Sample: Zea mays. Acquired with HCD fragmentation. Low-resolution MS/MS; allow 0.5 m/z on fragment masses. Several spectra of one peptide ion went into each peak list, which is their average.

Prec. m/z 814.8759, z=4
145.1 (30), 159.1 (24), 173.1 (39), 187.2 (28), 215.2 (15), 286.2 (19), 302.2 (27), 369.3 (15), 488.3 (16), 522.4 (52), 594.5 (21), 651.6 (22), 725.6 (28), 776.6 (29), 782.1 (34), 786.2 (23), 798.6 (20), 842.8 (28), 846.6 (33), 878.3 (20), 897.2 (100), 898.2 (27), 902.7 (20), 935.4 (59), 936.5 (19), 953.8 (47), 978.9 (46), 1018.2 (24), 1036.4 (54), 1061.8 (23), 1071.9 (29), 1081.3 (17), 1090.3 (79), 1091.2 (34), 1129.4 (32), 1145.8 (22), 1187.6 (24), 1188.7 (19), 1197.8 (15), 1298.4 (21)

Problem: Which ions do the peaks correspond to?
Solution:
522.4	y4
798.6	y6 +FE
935.4	y7 +H
1187.6	y9 +HD
594.5	y9 2+
725.6	y11 2+ +FD
782.1	y12 2+ +L
846.6	y13 2+ +E
897.2	y14 2+ +T
953.8	y15 2+ +I
1018.2	y16 2+ +E
1061.8	y17 2+ +S
1090.3	y18 2+ +G
1197.8	y20 2+ +SQ
1298.4	y22 2+ +SN
173.1	b2 +TA
286.2	b3 +L
1081.3	y18-H2O 2+
369.3	b4-H2O
145.1	a2
936.5	y7 iso1
1188.7	y9 iso1

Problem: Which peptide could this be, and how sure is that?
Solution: TALTFQSNSQGSEITELFDHDHFEPYSR
Conf.: firm

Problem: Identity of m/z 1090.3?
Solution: It is y18 2+ at m/z 1090.3: the last 18 residues (GSEITELFDHDHFEPYSR), charge 2+.